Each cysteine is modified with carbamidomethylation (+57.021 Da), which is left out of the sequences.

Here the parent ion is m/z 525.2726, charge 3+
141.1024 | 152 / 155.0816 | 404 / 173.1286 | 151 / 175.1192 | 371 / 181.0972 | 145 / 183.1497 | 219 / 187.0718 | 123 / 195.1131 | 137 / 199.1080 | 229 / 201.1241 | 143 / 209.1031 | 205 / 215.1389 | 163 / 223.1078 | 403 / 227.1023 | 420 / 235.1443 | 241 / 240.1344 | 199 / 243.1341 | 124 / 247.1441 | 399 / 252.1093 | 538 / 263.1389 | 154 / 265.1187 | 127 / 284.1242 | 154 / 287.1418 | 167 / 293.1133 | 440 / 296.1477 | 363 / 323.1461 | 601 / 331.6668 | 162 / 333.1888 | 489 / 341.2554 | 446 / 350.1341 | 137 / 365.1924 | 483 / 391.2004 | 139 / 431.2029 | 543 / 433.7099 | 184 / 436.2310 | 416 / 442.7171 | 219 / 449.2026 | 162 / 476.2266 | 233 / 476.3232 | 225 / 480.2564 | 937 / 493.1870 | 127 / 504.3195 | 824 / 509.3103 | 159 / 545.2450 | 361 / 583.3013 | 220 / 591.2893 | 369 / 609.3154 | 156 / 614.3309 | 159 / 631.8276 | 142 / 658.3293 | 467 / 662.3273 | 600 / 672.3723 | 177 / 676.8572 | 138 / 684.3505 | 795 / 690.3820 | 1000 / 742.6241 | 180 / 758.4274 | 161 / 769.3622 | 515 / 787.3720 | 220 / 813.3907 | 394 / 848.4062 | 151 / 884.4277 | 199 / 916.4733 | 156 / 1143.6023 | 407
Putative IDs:
1. KIVYEGPELNHAFG | near certain, 99%
Monoisotopic mass: 1572.7936 Da
Mass error: +1.5 ppm
Share of listed intensity explained: 48%
Bonds covered: 8 of 13
Species: Mus musculus
Neutral mass: 1572.796 Da
Peak labels:
690.3820 b6
504.3195 b4
323.1461 int(NHA)
662.3273 int(PELNHA)
431.2029 y4
769.3622 y7-H2O
365.1924 int(LNH)
658.3293 y6
341.2554 b3
436.2310 int(LNHA)
1143.6023 b10
223.1078 y2
591.2893 int(PELNH)
545.2450 y5
476.3232 a4
787.3720 y7
442.7171 y8++
884.4277 y8
433.7099 y8-H2O++
672.3723 b6-H2O
449.2026 int(VYEG)
916.4733 b8
284.1242 int(EGP)
631.8276 b11-H2O++
350.1341 int(YEG)

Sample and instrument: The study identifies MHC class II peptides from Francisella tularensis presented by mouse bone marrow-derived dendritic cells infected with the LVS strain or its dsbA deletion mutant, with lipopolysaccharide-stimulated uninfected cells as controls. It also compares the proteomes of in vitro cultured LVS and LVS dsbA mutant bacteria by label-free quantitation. A protease was not used on the sample before the peptides were measured. Mass spectrometer: Q Exactive.